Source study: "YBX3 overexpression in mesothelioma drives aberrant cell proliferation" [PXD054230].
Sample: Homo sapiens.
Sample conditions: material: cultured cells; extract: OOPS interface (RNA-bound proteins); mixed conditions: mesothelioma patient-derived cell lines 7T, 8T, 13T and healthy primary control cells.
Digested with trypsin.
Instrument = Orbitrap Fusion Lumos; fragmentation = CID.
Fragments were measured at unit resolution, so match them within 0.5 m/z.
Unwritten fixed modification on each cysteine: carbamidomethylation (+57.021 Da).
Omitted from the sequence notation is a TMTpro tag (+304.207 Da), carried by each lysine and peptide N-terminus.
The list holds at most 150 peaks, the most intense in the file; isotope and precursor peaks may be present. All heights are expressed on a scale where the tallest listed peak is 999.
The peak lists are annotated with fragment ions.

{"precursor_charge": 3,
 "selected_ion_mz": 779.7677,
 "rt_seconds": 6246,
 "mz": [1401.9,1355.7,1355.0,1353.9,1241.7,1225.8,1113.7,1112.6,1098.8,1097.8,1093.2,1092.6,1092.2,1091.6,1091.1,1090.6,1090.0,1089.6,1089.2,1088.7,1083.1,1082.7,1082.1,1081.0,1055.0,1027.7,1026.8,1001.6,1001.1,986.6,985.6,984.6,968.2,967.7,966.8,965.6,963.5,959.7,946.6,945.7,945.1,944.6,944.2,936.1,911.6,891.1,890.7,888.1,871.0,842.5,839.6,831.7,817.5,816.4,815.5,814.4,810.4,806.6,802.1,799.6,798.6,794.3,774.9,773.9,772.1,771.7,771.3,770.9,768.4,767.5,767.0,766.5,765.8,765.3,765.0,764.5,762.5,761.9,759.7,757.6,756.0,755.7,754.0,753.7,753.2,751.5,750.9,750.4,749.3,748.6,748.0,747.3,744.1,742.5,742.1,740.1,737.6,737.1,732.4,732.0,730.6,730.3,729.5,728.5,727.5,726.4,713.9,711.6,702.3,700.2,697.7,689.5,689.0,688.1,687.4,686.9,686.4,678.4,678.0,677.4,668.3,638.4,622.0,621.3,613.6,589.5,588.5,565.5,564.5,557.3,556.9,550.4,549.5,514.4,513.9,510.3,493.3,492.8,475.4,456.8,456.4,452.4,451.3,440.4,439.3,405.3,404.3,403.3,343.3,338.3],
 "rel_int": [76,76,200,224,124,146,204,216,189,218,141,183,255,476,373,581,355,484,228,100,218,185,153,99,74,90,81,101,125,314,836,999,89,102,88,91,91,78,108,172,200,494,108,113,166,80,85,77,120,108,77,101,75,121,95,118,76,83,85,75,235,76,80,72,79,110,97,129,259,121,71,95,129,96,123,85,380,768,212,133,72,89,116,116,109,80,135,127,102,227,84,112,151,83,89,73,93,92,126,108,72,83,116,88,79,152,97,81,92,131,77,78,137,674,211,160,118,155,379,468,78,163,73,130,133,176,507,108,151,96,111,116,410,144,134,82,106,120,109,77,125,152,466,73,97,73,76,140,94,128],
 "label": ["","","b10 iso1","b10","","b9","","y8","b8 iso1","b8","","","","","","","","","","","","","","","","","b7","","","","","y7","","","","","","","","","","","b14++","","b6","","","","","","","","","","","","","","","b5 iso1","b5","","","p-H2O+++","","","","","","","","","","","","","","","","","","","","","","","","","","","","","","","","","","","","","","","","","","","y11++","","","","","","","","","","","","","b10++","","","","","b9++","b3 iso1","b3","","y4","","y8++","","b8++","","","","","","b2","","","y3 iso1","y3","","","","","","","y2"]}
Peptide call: AVLPLLDAQQPCYLLYR
Confidence: 99%
Could also be: none in contention
Modifications: only the fixed ones; Calculated mass: 2336.2887 Da; Intensity explained: 24%; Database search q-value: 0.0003; Protein match: Twinfilin-2 (TWF2, Q6IBS0)